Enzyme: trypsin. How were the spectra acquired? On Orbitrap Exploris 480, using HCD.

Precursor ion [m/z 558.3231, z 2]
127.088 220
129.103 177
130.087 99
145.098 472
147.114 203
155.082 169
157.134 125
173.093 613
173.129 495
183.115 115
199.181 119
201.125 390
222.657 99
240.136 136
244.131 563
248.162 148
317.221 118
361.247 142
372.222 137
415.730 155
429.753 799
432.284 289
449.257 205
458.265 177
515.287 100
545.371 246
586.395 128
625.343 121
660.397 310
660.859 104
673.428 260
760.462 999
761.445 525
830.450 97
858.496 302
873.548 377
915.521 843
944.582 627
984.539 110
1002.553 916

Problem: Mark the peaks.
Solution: int. GP-CO 127.088, y(1)-H2O 129.103, y(1)-NH3 130.087, y(1) 147.114, int. GP 155.082, a(2) 173.129, b(2)-H2O 183.115, b(2) 201.125, b(3)-H2O 240.136, y(2) 248.162, y(3) 361.247, y(7)-H2O++ 372.222, y(8)++ 429.753, y(4) 432.284, y(9)-H2O++ 449.257, y(9)++ 458.265, y(5) 545.371, y(6) 660.397, y(7) 761.445, y(8) 858.496, y(9) 915.521, y(10)-H2O 984.539, y(10) 1002.553

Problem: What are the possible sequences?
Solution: LSGPTDIALTK
Reliability: 0.99
Not ruled out: n/a